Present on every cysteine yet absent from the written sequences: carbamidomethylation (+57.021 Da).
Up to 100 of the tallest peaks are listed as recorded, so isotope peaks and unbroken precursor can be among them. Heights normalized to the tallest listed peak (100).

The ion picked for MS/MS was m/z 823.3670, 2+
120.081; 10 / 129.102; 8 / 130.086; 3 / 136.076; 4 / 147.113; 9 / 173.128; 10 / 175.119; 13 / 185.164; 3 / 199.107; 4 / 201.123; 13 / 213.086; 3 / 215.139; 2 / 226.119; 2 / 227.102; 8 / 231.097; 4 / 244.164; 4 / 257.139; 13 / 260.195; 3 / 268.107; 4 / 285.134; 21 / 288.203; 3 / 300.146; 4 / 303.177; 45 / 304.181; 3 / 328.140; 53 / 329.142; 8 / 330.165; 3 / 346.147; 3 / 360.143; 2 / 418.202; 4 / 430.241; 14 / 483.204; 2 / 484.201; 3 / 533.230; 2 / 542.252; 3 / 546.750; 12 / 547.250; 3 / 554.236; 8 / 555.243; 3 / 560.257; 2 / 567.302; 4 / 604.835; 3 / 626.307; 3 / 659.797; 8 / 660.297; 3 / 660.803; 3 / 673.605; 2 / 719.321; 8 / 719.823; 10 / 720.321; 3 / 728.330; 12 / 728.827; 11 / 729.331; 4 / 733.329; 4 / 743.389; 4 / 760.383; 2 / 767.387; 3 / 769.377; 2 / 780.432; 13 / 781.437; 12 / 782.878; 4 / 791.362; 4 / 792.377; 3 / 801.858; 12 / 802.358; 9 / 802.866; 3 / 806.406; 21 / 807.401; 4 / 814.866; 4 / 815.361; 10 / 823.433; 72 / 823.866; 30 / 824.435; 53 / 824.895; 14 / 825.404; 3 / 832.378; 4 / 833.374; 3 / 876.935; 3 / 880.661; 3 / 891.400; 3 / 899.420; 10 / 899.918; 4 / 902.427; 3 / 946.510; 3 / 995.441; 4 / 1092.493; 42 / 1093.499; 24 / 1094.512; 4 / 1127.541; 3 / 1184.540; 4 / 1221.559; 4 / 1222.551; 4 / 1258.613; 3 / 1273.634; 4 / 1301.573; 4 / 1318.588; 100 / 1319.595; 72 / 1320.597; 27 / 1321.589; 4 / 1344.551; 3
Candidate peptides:
#1 [Carbamyl]-FHPEPYGLEDDQR	firm
Modified residues: carbamylation on the N-terminus
Monoisotopic mass: 1644.7168 Da
Share of listed intensity explained: 51%
Organism: Homo sapiens
Peak labels: 120.081: imm(F), 136.076: imm(Y), 175.119: y1, 199.107: internal PE-CO, 227.102: internal PE, 300.146: a2, 303.177: y2, 304.181: y2 iso1, 328.140: b2, 329.142: b2 iso1, 418.202: y3, 533.230: y4, 546.750: y9²⁺, 547.250: y9²⁺ iso1, 554.236: b4, 555.243: b4 iso1, 659.797: y11²⁺, 660.297: y11²⁺ iso1, 660.803: y11²⁺ iso2, 719.321: y12-H2O²⁺, 719.823: y12-H2O²⁺ iso1, 720.321: y12-H2O²⁺ iso2, 728.330: y12²⁺, 728.827: y12²⁺ iso1, 729.331: y12²⁺ iso2, 832.378: y7, 995.441: y8, 1092.493: y9, 1093.499: y9 iso1, 1094.512: y9 iso2, 1301.573: y11-NH3, 1318.588: y11, 1319.595: y11 iso1, 1320.597: y11 iso2

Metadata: The biological source of the sample is Homo sapiens. Digestion: trypsin. The peptide ions were fragmented by HCD.